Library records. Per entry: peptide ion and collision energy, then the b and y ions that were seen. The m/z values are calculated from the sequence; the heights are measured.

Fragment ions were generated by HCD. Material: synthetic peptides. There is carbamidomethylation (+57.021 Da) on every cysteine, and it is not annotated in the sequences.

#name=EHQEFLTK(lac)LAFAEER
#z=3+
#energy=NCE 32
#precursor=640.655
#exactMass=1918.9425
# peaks
* 175.119 68 "y1"
* 252.624 2 "y4++"
* 267.109 38 "b2"
* 304.162 19 "y2"
* 395.167 6 "b3"
* 418.219 8 "y7++"
* 433.204 11 "y3"
* 504.241 54 "y4"
* 524.210 4 "b4"
* 543.267 14 "b8++"
* 568.801 3 "y9++"
* 599.809 3 "b9++"
* 635.327 100 "b10++"
* 651.310 31 "y5"
* 671.278 9 "b5"
* 722.347 89 "y6"
* 763.398 4 "y12++"
* 784.362 17 "b6"
* 808.901 3 "b13++"
* 835.431 42 "y7"
* 1085.526 13 "b8"
* 1136.595 3 "y9"

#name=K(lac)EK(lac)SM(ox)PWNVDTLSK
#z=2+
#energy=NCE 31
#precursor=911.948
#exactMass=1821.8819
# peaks
* 147.113 59 "y1"
* 234.145 38 "y2"
* 330.166 39 "b2"
* 347.229 14 "y3"
* 448.277 26 "y4"
* 530.277 96 "y9++"
* 530.282 96 "b3"
* 563.304 28 "y5"
* 617.314 5 "b4"
* 630.800 4 "b9++"
* 662.372 12 "y6"
* 738.837 8 "b11++"
* 764.349 19 "b5"
* 776.415 40 "y7"
* 962.494 3 "y8"
* 1047.482 6 "b7"
* 1059.547 100 "y9"
* 1161.525 4 "b8"
* 1206.582 2 "y10"
* 1293.614 12 "y11"
* 1476.667 1 "b11"
* 1493.730 3 "y12"
* 1622.773 2 "y13"

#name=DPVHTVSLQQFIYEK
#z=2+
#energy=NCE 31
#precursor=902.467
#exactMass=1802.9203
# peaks
* 147.113 92 "y1"
* 213.087 27 "b2"
* 276.155 38 "y2"
* 312.155 33 "b3"
* 425.227 10 "b8++"
* 439.219 100 "y3"
* 449.214 57 "b4"
* 489.256 29 "b9++"
* 550.262 34 "b5"
* 552.303 32 "y4"
* 553.285 45 "b10++"
* 626.820 21 "b11++"
* 649.330 14 "b6"
* 683.362 1 "b12++"
* 699.371 34 "y5"
* 736.362 10 "b7"
* 746.893 28 "y12++"
* 764.893 35 "b13++"
* 796.428 2 "y13++"
* 844.954 13 "y14++"
* 849.446 11 "b8"
* 955.488 22 "y7"
* 977.505 12 "b9"
* 1068.572 9 "y8"
* 1105.564 23 "b10"
* 1155.604 29 "y9"
* 1252.632 21 "b11"
* 1254.673 39 "y10"
* 1355.721 51 "y11"
* 1365.716 5 "b12"
* 1492.779 6 "y12"
* 1591.848 1 "y13"
* 1657.822 3 "b14"

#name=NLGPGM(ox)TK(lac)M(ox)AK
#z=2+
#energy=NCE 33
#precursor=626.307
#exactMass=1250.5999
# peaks
* 147.113 34 "y1"
* 218.150 17 "y2"
* 228.134 100 "b2"
* 285.156 17 "b3"
* 365.185 14 "y3"
* 484.233 63 "y8++"
* 512.744 65 "y9++"
* 517.736 19 "b9++"
* 565.301 7 "y4"
* 666.349 21 "y5"
* 813.384 8 "y6"
* 870.406 28 "y7"
* 967.459 37 "y8"
* 1024.480 45 "y9"

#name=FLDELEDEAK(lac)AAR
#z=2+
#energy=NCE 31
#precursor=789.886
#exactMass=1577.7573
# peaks
* 175.119 51 "y1"
* 246.156 8 "y2"
* 261.160 25 "b2"
* 317.193 11 "y3"
* 376.187 40 "b3"
* 481.233 4 "y8++"
* 505.229 30 "b4"
* 517.309 6 "y4"
* 588.346 30 "y5"
* 667.312 2 "b11++"
* 716.352 8 "y12++"
* 717.389 6 "y6"
* 747.356 6 "b6"
* 832.416 35 "y7"
* 961.458 100 "y8"
* 1062.463 9 "b9"
* 1074.543 38 "y9"
* 1318.612 28 "y11"

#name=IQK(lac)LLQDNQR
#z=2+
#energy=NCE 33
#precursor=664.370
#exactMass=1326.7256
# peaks
* 175.119 19 "y1"
* 242.150 25 "b2"
* 417.220 25 "y3"
* 442.266 43 "b3"
* 532.247 22 "y4"
* 555.350 8 "b4"
* 660.306 38 "y5"
* 773.390 62 "y6"
* 886.474 69 "y7"
* 1086.590 100 "y8"
* 1214.649 4 "y9"

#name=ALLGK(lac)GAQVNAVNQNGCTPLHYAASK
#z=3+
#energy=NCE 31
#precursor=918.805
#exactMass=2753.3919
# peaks
* 147.113 18 "y1"
* 185.128 100 "b2"
* 234.145 20 "y2"
* 270.145 1 "y5++"
* 298.213 19 "b3"
* 305.182 21 "y3"
* 338.674 2 "y6++"
* 355.234 9 "b4"
* 376.219 67 "y4"
* 406.237 1 "b8++"
* 443.743 3 "y8++"
* 455.771 1 "b9++"
* 494.267 7 "y9++"
* 512.793 1 "b10++"
* 539.282 41 "y5"
* 548.311 3 "b11++"
* 555.350 17 "b5"
* 612.372 12 "b6"
* 659.814 1 "y12++"
* 676.341 25 "y6"
* 683.409 7 "b7"
* 718.896 3 "b14++"
* 780.865 5 "y14++"
* 789.425 2 "y7"
* 811.467 7 "b8"
* 886.478 50 "y8"
* 910.536 4 "b9"
* 922.939 1 "y17++"
* 987.526 20 "y9"
* 1024.579 4 "b10"
* 1036.503 1 "y19++"
* 1040.036 2 "b20++"
* 1072.021 2 "y20++"
* 1095.616 5 "b11"
* 1100.532 3 "y21++"
* 1194.684 1 "b12"
* 1204.578 9 "y11"
* 1229.101 7 "y23++"
* 1285.643 1 "y24++"
* 1436.786 1 "b14"
* 1659.791 12 "y15"

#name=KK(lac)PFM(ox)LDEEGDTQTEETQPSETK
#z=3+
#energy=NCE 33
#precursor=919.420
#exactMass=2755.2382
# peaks
* 147.113 7 "y1"
* 248.160 15 "y2"
* 329.218 27 "b2"
* 464.235 7 "y4"
* 539.268 3 "b8++"
* 561.288 100 "y5"
* 689.346 5 "y6"
* 720.375 5 "b5"
* 790.394 22 "y7"
* 833.459 6 "b6"
* 948.486 11 "b7"
* 1034.457 28 "b17++"
* 1048.479 17 "y9"
* 1077.529 7 "b8"
* 1149.527 30 "y10"
* 1206.571 9 "b9"
* 1277.586 6 "y11"
* 1378.620 12 "b11"
* 1378.633 12 "y12"

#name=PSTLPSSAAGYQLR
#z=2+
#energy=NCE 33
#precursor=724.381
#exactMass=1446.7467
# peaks
* 175.119 5 "y1"
* 185.092 7 "b2"
* 286.140 22 "b3"
* 288.203 1 "y2"
* 399.224 4 "b4"
* 416.262 1 "y3"
* 496.277 1 "b5"
* 525.272 5 "y10++"
* 579.325 1 "y4"
* 581.814 1 "y11++"
* 636.346 4 "y5"
* 707.383 4 "y6"
* 778.421 4 "y7"
* 865.453 5 "y8"
* 952.485 9 "y9"
* 1032.500 3 "b11"
* 1049.537 100 "y10"
* 1162.621 6 "y11"
* 1263.669 5 "y12"
* 1350.701 5 "y13"

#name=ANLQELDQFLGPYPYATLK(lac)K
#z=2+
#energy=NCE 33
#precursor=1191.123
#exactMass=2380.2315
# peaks
* 147.113 19 "y1"
* 186.087 38 "b2"
* 299.171 30 "b3"
* 347.229 39 "y2"
* 427.230 15 "b4"
* 460.313 11 "y3"
* 556.273 16 "b5"
* 561.361 23 "y4"
* 632.398 18 "y5"
* 784.384 8 "b7"
* 892.514 100 "y7"
* 1152.630 34 "y9"
* 1209.651 84 "y10"
* 1322.735 29 "y11"
* 1469.804 15 "y12"
* 1712.889 11 "y14"

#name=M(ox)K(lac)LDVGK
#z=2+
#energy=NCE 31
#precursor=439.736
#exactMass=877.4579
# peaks
* 147.113 79 "y1"
* 204.134 100 "y2"
* 303.203 99 "y3"
* 348.159 40 "b2"
* 418.230 58 "y4"
* 461.243 21 "b3"
* 531.314 89 "y5"
* 576.270 30 "b4"
* 675.338 3 "b5"

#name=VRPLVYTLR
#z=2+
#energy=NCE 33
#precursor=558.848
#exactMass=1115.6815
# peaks
* 175.119 100 "y1"
* 256.177 24 "b2"
* 288.203 3 "y2"
* 415.250 5 "b7++"
* 431.263 11 "y7++"
* 552.314 5 "y4"
* 565.382 5 "b5"
* 651.382 6 "y5"
* 728.445 5 "b6"
* 764.466 4 "y6"
* 829.493 7 "b7"
* 861.519 84 "y7"
* 942.577 12 "b8"